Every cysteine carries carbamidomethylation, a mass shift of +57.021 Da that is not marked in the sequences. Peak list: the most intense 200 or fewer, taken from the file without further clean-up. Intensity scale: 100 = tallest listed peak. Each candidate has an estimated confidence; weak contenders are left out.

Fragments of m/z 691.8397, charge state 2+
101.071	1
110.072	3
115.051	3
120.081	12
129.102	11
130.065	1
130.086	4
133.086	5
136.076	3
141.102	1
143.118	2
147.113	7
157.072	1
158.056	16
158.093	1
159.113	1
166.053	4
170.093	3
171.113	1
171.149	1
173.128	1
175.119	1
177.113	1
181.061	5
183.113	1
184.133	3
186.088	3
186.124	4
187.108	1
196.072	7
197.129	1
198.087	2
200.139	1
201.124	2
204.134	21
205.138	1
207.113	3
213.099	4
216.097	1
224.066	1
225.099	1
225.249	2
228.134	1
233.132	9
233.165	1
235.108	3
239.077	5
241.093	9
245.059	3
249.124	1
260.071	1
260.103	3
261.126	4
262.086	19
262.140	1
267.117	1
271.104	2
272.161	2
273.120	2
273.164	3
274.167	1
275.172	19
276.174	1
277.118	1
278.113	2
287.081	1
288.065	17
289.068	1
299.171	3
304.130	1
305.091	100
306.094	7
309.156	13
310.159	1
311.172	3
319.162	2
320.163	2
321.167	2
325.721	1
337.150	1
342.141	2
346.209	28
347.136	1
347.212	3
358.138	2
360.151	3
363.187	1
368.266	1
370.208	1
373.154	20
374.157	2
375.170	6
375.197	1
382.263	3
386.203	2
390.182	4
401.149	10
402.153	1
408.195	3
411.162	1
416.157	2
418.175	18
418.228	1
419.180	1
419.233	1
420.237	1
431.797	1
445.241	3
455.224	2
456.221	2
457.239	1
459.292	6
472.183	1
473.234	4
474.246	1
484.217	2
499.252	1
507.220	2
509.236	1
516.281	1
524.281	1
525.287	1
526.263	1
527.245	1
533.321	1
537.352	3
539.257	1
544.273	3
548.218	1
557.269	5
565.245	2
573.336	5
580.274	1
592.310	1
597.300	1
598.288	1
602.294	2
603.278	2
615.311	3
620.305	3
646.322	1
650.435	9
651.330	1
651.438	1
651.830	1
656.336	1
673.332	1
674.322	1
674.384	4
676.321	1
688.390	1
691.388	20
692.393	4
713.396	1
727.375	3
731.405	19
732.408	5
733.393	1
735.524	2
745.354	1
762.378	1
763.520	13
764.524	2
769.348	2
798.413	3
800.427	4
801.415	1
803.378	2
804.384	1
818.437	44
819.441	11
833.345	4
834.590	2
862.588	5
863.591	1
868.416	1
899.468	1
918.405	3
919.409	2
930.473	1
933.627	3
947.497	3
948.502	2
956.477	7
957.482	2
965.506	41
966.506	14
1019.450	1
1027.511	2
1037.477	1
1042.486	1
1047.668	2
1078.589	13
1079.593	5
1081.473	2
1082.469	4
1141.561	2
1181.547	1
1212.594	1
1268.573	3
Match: [+43.0058]-NM[+15.9949]LFSGTNIAAGK [good]
Elemental formula: C58H95N17O20S
Share of listed intensity explained: 60%
Bonds covered: 12 of 12
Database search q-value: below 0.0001
Precursor neutral mass: 1381.665 Da
Stretches of unproven order: none
Peaks accounted for: 305.09 b2+, 818.44 y9+, 965.51 y10+, 346.21 y4+, 204.13 y2+, 275.17 y3+, 731.41 y8+, 418.18 b3+, 288.07 b2-NH3+, 158.06 b1+, 966.51 y10+ isotope, 1078.59 y11+, 120.08 immonium F, 819.44 y9+ isotope, 129.10 y1-H2O+, 401.15 b3-NH3+, 241.09 b2-CH4SO+, 233.13 internal M[+15.9949]L-CO, 147.11 y1+, 306.09 b2+ isotope, 459.29 y5+, 1079.59 y11+ isotope, 732.41 y8+ isotope, 573.34 y6+, 390.18 a3+, 674.38 y7+, 261.13 internal M[+15.9949]L, 800.43 y9-H2O+, 186.12 y2-H2O+, 130.09 y1-NH3+, 947.50 y10-H2O+, 360.15 internal SGTN, 207.11 internal FS-CO, 235.11 internal FS, 408.20 internal M[+15.9949]LF, 299.17 internal NIA, 347.21 y4+ isotope, 386.20 internal GTNI, 198.09 internal TN-H2O, 565.25 b4+, 273.12 internal GTN, 948.50 y10-H2O+ isotope, 228.13 internal NI, 548.22 b4-NH3+, 287.08 b2-H2O+, 419.18 b3+ isotope, 801.42 y9-NH3+, 205.14 y2+ isotope, 713.40 y8-H2O+, 370.21 internal NIAA, 187.11 y2-NH3+, 402.15 b3-NH3+ isotope, 1037.48 b9+, 200.14 internal NI-CO, 276.17 y3+ isotope, 216.10 internal TN, 474.25 y10-H2O++, 289.07 b2-NH3+ isotope

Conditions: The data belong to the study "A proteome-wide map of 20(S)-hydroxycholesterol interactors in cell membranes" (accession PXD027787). Taxon: Mus musculus. Sample conditions: strain: NIH3T3; material: cell lysate; extract: biotinylated 20(S)-hydroxycholesterol probe pulldown. Proteins were cut into peptides with trypsin. The spectra were recorded with HCD fragmentation.